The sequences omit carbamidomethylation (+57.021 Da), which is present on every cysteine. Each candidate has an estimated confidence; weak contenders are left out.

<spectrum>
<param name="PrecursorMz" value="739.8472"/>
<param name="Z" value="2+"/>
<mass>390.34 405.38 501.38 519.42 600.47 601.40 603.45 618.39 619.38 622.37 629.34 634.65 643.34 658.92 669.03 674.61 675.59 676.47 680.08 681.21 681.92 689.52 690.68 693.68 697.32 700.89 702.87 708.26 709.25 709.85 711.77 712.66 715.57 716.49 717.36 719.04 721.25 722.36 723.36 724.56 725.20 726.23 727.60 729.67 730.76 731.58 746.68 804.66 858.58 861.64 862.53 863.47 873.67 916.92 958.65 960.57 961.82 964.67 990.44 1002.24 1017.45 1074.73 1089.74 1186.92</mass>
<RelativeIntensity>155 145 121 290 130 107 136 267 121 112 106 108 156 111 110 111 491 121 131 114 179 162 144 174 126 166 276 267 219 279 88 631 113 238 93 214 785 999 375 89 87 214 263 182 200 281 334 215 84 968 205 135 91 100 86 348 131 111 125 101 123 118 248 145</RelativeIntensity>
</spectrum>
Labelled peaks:
- y8, 861.64
- y6, 675.59
- y9, 960.57
- y7, 746.68
- b5, 519.42
- y5 or b6, 618.39
- y10, 1089.74
- b7-NH3, 716.49
- b8, 804.66
- y8 M+1, 862.53
- b4, 390.34
- y3, 405.38
- b6-H2O or y5-H2O, 600.47
- b5-H2O, 501.38
- y6 M+1, 676.47
- b11, 1074.73
- b7-H2O, 715.57
- b7-NH3 M+1, 717.36
- b10-NH3, 958.65
Best candidate: FGGQEVDAGNVETR, probability 99%
Monoisotopic mass: 1477.6797 Da; Precursor mass error: +0.1 ppm; Cleavages seen: 6 of 13; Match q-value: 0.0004; Observed mass: 1477.680 Da; Residues whose order the peaks leave open: F1-Q4, G9-V11, E12-R14

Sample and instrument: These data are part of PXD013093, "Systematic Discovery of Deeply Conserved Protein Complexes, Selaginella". Organism: Selaginella moellendorffii. Sample details: run type: fraction series; material: green tissue; extract: native protein extract, size exclusion chromatography; fraction: SEC fraction 33. Protease: trypsin. MS/MS acquired on Orbitrap Fusion Lumos. Expect fragment mass errors of up to 0.5 m/z.